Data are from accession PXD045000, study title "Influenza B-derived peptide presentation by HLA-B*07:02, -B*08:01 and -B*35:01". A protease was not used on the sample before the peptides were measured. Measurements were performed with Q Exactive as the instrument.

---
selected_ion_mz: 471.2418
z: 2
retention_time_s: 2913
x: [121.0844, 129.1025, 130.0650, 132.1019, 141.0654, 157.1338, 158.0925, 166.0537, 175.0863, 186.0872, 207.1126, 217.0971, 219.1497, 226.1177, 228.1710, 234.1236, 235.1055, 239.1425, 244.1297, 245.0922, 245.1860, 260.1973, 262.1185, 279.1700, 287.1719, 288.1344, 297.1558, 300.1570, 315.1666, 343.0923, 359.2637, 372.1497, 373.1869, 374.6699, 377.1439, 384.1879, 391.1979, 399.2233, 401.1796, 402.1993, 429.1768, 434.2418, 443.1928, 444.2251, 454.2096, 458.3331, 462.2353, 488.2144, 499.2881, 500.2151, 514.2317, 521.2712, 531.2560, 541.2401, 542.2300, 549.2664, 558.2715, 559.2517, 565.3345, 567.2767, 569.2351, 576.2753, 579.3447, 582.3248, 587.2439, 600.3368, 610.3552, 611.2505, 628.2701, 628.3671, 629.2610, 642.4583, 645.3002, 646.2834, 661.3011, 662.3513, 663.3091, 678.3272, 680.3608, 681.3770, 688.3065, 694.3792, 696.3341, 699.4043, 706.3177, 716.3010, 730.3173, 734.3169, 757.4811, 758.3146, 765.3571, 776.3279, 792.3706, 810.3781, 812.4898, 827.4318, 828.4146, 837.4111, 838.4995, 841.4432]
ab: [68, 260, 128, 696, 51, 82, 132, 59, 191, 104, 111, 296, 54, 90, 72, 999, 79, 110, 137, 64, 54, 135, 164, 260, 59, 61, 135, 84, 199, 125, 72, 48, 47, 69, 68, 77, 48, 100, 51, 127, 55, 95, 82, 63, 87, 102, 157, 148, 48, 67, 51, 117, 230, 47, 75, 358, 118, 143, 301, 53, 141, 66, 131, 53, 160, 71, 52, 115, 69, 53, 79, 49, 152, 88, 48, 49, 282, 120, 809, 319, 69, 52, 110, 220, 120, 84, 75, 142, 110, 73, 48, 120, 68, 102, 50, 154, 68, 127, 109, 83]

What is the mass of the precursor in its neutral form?
The expression (m/z − 1.00728) × 2 evaluates to 940.469 Da.

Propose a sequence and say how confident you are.
NFDKASFL (prob. 0.99)

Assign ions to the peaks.
132.1019 y1 | 234.1236 a2 | 245.0922 b2-NH3 | 262.1185 b2 | 279.1700 y2 | 287.1719 internal-KAS | 315.1666 internal-DKA | 377.1439 b3 | 391.1979 internal-FDK | 402.1993 internal-DKAS | 434.2418 internal-KASF | 462.2353 prec-H2O²⁺ | 488.2144 b4-NH3 | 558.2715 b5-H2O | 559.2517 b5-NH3 | 565.3345 y5 | 576.2753 b5 | 645.3002 b6-H2O | 646.2834 b6-NH3 | 662.3513 y6-H2O | 663.3091 b6 | 680.3608 y6 | 792.3706 b7-H2O | 810.3781 b7 | 827.4318 y7
Likely interfering peptide: NADAIVVKL, charge 2, m/z 471.79; its peaks: 186.0872 b2 | 260.1973 y2 | 359.2637 y3 | 372.1497 b4 | 458.3331 y4 | 642.4583 y6 | 757.4811 y7